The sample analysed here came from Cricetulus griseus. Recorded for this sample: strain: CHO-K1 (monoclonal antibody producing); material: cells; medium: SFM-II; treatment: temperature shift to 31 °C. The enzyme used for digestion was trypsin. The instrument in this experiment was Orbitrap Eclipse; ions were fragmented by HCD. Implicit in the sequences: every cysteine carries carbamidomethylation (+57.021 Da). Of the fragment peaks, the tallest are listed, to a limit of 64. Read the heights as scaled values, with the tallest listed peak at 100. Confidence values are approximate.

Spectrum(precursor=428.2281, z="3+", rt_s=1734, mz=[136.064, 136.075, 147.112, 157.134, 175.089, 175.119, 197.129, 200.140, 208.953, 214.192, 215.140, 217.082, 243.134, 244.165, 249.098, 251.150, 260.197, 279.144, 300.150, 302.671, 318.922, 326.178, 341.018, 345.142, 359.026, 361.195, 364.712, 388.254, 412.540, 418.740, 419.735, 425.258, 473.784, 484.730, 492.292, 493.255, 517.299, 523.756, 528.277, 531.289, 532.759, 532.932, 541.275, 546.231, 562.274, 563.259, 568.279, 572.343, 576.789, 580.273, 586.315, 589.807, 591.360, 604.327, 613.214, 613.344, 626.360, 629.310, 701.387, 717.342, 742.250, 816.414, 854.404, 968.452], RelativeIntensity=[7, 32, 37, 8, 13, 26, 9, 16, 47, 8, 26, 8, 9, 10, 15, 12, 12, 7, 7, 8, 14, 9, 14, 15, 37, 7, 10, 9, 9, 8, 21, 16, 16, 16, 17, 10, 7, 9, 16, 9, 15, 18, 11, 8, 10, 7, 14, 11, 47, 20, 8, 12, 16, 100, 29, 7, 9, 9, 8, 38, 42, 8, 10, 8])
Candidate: NIHQSVSEQIK
Conf.: 99%
Elemental formula: C54H91N17O19 | Calculated mass: 1281.6677 Da | Bonds covered: 8 of 10 | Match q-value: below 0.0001 | Protein: calcium/calmodulin-dependent protein kinase (Camk1, G3GX92) | Location: 285-295 | Species: Cricetulus griseus | Neutral mass: 1281.662 Da | Order not shown by the fragments: N1-I2, H3-Q4
What each peak is:
y_1 147.112
a_2 200.140
y_2 260.197
y_5^2 302.671
int SEQ 345.142
y_3 388.254
b_4 493.255
y_4 517.299
y_9^2 528.277
b_5-H2O 562.274
b_5-NH3 563.259
b_5 580.273
y_5-H2O 586.315
y_5 604.327